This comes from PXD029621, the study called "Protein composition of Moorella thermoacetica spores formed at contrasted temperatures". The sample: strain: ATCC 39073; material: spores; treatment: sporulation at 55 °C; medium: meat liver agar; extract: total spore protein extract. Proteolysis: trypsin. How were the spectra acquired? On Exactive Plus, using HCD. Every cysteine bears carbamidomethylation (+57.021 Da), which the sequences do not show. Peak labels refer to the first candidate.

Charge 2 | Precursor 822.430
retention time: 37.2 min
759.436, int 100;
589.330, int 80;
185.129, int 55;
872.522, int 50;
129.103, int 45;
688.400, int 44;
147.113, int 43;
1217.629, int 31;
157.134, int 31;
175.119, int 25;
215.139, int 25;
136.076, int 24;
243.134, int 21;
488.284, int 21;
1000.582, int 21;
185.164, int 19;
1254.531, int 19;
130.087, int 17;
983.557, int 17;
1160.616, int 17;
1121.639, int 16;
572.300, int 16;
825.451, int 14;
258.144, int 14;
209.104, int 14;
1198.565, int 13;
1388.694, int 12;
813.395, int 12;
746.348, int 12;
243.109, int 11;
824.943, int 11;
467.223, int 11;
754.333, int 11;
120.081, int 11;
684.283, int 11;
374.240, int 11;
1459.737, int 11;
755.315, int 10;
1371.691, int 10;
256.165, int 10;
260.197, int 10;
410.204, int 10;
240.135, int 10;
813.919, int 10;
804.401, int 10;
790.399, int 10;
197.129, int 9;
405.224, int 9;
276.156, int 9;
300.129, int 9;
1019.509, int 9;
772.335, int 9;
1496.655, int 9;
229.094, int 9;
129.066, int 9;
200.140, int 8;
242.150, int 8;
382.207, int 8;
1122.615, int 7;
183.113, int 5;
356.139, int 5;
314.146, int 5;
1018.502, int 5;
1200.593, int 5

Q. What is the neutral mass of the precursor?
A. Multiplying (m/z − 1.00728) by 2 gives a neutral mass of 1642.845 Da.

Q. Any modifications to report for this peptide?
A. No modifications to list.

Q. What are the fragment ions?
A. y7 at 759.44, y5 at 589.33, b2 at 185.13, y8 at 872.52, y1-H2O at 129.10, y6 at 688.40, y1 at 147.11, y11 at 1217.63, a2 at 157.13, y4 at 488.28, y9 at 1000.58, y1-NH3 at 130.09, y9-NH3 at 983.56, y10 at 1160.62, y5-NH3 at 572.30, y13 at 1388.69, internal AGN at 243.11, b6-NH3 at 467.22, b8-H2O at 754.33, y3 at 374.24, y14 at 1459.74, b8-NH3 at 755.32, b3 at 256.17, y2 at 260.20, b5-NH3 at 410.20, parent-NH3^2 at 813.92, internal AGNG at 300.13, b8 at 772.34, internal NN at 229.09, internal AG at 129.07, internal QI at 242.15, internal AAGN at 314.15, y11-NH3 at 1200.59

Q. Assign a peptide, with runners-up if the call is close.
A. IAAGNGCQIAVTNNIK
Match probability: 99%
Competing matches: nothing close
Probably co-isolated: FTRPEDSYEELEK, charge 2, m/z 821.88; its peaks: y2 at 276.16, b3 at 405.22, b6 at 746.35, b10 at 1254.53, b12 at 1496.66